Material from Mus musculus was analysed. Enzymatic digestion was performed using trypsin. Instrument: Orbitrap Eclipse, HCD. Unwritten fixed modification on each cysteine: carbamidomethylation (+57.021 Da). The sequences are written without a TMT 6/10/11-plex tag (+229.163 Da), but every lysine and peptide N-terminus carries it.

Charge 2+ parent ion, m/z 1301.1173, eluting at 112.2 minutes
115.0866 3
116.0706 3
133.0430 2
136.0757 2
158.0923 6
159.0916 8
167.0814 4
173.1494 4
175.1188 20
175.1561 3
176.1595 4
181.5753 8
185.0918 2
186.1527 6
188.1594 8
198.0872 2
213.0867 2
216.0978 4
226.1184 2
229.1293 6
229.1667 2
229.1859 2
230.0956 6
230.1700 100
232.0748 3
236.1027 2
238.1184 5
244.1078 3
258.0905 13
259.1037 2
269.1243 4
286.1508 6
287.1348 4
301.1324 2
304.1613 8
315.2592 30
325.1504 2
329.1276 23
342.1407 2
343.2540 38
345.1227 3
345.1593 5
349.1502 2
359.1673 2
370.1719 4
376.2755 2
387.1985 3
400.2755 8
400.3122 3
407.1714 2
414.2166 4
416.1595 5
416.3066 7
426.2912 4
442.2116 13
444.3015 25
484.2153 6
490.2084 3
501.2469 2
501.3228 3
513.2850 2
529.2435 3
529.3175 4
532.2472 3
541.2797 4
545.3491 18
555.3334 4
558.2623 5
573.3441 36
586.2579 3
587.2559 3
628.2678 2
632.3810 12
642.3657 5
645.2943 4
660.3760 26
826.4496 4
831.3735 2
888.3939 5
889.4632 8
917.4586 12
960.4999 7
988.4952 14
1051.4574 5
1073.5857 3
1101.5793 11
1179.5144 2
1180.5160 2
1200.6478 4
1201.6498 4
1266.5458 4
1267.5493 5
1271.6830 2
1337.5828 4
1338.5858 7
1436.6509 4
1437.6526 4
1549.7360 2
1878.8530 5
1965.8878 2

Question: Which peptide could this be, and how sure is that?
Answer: LTESPCALVASQYGWSGNM[Oxidation]ER
Assignment confidence: near certain, 99%
Alternatives: nothing close

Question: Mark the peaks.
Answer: y1 = 175.1188, y2 = 304.1613, b1 = 343.2540, b2 = 444.3015, b3 = 573.3441, b4 = 660.3760, b6 = 917.4586, b7 = 988.4952, b8 = 1101.5793, b9 = 1200.6478, b10 = 1271.6830, y1-NH3 = 158.0923, y2-H2O = 286.1508, y2-NH3 = 287.1348, y3-CH4SO = 387.1985, y5-CH4SO = 558.2623, y6-CH4SO = 645.2943, y7-CH4SO = 831.3735, y8-CH4SO = 888.3939, y9-CH4SO = 1051.4574, y10-CH4SO = 1179.5144, y11-CH4SO = 1266.5458, y12-CH4SO = 1337.5828, y13-CH4SO = 1436.6509, y14-CH4SO = 1549.7360, b2-H2O = 426.2912, b3-H2O = 555.3334, b4-H2O = 642.3657, a1 = 315.2592, a2 = 416.3066, a3 = 545.3491, a4 = 632.3810, a6 = 889.4632, a7 = 960.4999, a8 = 1073.5857, internal SP-H2O = 167.0814, internal SP = 185.0918, internal SQ-H2O = 198.0872, internal SQ = 216.0978, internal PC-CO = 230.0956, internal CA = 232.0748, internal GW = 244.1078, internal PC = 258.0905, internal SGN = 259.1037, internal PCA = 329.1276, internal SPC = 345.1227, internal CAL = 345.1593, internal QYG = 349.1502, internal YGW = 407.1714, internal SPCA = 416.1595, internal PCAL = 442.2116, internal PCALV = 541.2797, imm C(cam) = 133.0430, imm Y = 136.0757, imm W = 159.0916, whole tag = 230.1700, y10-CH4SO isotope = 1180.5160, b9 isotope = 1201.6498, y11-CH4SO isotope = 1267.5493, y13-CH4SO isotope = 1437.6526

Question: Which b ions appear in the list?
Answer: b1, b2, b3, b4, b6, b7, b8, b9 and b10.

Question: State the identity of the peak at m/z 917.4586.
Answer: Assignment for m/z 917.4586: b6, i.e. the first 6 residues (LTESPC), charge 1+.

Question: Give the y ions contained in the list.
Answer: y1 and y2.